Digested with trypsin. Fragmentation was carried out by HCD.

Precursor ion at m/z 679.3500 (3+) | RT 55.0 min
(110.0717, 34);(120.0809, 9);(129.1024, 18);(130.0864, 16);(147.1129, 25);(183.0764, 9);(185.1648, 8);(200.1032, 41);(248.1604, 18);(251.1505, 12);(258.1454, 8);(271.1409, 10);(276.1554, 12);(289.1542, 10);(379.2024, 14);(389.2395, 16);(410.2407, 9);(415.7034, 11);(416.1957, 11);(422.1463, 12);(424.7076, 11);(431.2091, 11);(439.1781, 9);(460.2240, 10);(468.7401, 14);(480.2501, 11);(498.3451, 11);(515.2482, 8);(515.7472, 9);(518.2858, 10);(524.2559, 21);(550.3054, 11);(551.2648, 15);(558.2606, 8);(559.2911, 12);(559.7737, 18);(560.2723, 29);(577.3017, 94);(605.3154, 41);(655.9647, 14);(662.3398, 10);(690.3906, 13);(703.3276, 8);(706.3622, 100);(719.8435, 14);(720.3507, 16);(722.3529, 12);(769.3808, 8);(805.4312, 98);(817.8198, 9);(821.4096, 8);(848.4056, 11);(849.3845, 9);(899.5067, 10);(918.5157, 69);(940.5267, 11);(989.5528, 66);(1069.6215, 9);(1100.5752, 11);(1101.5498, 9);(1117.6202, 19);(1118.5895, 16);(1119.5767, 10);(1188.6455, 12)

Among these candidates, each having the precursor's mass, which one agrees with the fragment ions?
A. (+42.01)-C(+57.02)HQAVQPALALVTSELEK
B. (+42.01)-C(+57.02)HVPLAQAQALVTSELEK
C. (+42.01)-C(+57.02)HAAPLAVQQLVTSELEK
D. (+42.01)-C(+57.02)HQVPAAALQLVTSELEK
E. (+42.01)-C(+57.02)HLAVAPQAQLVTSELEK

B

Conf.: 0.90
Explained peaks: 147.1129 y1, 276.1554 y2, 389.2395 y3, 518.2858 y4, 605.3154 y5, 706.3622 y6, 805.4312 y7, 918.5157 y8, 989.5528 y9, 1117.6202 y10, 1188.6455 y11, 439.1781 b3, 720.3507 b6, 848.4056 b7, 424.7076 b7++, 460.2240 b8++, 524.2559 b9++, 559.7737 b10++, 129.1024 y1-H2O, 130.0864 y1-NH3, 258.1454 y2-H2O, 1100.5752 y10-NH3, 550.3054 y10-H2O++, 415.7034 b7-H2O++, 416.1957 b7-NH3++, 515.2482 b9-H2O++, 515.7472 b9-NH3++, 551.2648 b10-NH3++, 200.1032 internal AQ, 271.1409 internal AQA, 410.2407 internal PLAQ, 110.0717 Imm-H